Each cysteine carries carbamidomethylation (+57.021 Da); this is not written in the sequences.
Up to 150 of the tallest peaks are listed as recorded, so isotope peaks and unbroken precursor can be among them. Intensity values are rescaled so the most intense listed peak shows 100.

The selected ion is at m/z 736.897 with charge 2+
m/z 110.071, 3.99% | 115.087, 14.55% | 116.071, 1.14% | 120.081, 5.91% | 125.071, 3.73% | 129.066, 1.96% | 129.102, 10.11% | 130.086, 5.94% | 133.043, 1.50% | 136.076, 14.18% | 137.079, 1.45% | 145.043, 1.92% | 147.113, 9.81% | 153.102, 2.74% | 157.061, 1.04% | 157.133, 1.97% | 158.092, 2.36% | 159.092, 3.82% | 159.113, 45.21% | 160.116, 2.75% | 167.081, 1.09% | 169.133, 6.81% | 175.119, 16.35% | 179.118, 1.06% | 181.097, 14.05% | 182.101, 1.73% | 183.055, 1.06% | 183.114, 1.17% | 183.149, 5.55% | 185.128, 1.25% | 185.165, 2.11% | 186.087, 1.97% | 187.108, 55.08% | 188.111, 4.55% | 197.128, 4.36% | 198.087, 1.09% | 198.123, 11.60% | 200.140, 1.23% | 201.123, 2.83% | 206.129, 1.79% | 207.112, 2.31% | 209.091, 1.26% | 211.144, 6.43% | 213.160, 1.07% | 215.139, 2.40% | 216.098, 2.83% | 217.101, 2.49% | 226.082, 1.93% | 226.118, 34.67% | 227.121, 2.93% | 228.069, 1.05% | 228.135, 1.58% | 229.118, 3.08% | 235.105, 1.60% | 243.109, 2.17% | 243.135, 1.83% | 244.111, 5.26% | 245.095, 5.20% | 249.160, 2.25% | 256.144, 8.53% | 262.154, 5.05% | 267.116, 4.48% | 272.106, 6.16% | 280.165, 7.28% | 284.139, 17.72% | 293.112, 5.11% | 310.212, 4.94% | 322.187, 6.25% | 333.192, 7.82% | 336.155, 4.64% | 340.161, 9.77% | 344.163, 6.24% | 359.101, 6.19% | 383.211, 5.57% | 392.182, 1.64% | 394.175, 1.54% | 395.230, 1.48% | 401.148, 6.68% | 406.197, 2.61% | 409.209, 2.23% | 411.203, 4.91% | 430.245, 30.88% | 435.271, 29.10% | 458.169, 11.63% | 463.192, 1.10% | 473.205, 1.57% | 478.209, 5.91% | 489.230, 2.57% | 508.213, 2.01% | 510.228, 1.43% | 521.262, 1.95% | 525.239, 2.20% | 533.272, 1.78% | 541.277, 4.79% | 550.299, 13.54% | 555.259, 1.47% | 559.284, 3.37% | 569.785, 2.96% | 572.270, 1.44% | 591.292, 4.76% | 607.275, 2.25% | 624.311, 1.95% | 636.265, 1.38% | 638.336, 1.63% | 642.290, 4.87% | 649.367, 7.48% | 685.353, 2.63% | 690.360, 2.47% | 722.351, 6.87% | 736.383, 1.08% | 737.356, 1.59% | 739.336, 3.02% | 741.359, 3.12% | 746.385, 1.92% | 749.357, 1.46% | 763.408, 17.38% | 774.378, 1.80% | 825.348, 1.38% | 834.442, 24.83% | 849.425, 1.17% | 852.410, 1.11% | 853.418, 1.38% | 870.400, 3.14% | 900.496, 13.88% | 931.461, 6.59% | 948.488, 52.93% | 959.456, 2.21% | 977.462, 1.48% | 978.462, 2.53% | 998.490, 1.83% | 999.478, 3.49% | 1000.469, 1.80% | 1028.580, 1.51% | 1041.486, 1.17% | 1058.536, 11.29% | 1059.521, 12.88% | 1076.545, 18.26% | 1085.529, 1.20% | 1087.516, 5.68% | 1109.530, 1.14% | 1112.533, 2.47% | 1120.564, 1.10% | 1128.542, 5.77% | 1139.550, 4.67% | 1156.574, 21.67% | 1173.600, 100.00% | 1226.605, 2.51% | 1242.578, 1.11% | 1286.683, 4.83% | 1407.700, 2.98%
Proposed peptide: SVLPQNANVDLFR (99%)
Elemental formula: C65H105N19O20
Share of listed intensity explained: 56%
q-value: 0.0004
Precursor neutral mass: 1471.779 Da
Residues the ladder does not order: S1-V2
Explained peaks: 1173.600 y10 | 187.108 b2 | 948.488 y8 | 159.113 a2 | 226.118 internal PQ | 435.271 y3 | 834.442 y7 | 1156.574 y10-NH3 | 1076.545 y9 | 763.408 y6 | 175.119 y1 | 550.299 y4 | 1059.521 y9-NH3 | 198.123 internal PQ-CO | 1058.536 y9-H2O | 340.161 internal PQN | 649.367 y5 | 931.461 y8-NH3 | 211.144 internal LP | 322.187 y2 | 120.081 Imm-F | 183.149 internal LP-CO | 310.212 internal VLP | 1286.683 y11 | 188.111 b2 iso1 | 229.118 internal DL | 227.121 internal PQ iso1 | 201.123 internal DL-CO | 160.116 a2 iso1 | 158.092 y1-NH3 | 409.209 y7-NH3++ | 525.239 internal PQNAN | 243.109 internal QN | 185.165 internal VL-CO | 186.087 internal NA | 624.311 internal PQNANV | 746.385 y6-NH3 | 533.272 y4-NH3 | 213.160 internal VL

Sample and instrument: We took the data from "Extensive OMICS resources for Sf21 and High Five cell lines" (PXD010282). Species listed for the study: Spodoptera frugiperda and Trichoplusia ni. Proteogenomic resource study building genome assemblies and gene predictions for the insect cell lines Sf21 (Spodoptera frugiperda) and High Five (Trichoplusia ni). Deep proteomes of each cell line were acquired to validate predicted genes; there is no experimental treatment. Sample conditions: strain: Sf21; material: cells; extract: tryptic peptides, high pH reversed-phase prefractionated; method: MaxQuant Andromeda peak list, HCD FTMS. Protease: trypsin. Fragments with a clear isotope pattern were recalculated as singly charged ions.